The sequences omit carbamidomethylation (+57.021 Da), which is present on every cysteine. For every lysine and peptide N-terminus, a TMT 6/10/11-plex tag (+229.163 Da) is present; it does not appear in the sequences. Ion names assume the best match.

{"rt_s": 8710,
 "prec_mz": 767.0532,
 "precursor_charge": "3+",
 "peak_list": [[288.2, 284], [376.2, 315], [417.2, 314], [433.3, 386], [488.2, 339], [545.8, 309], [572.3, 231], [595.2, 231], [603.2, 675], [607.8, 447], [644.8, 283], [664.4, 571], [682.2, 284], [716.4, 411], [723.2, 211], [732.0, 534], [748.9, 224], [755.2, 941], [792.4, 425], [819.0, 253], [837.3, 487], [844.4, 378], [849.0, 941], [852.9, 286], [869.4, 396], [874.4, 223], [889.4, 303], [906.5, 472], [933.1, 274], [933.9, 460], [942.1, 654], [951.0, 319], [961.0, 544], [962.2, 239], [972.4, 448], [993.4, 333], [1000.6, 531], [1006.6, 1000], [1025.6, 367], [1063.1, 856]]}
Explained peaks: 1063.1: b18++, 961.0: b16++, 732.0: b12++, 837.3: y7+, 1025.6: b17-H2O++, 993.4: y9+, 852.9: b14++, 682.2: b11++, 644.8: b10-H2O++, 595.2: y5+, 874.4: b6+, 723.2: y6+
Possible peptides:
* ELAFALDTSEGVNQDTFGR 90%
Modifications: only the fixed ones
Elemental formula: C97[13C]4H156N25[15N]O35
Precursor error: +2.0 ppm
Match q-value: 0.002
Protein: Collagen alpha-3(VI) chain (COL6A3, P12111)
Position in protein: 2402-2420
Organism: Homo sapiens
Peptide ends: one end was not made by the enzyme
Stretches of unproven order: E1-L6, D7-E10, D15-T16, F17-G18

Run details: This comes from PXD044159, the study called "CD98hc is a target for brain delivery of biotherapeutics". The sample comes from Homo sapiens. The protein sample was treated with trypsin for digestion. Fragmentation by CID; spectra measured on Orbitrap Fusion. Expect fragment mass errors of up to 0.5 m/z.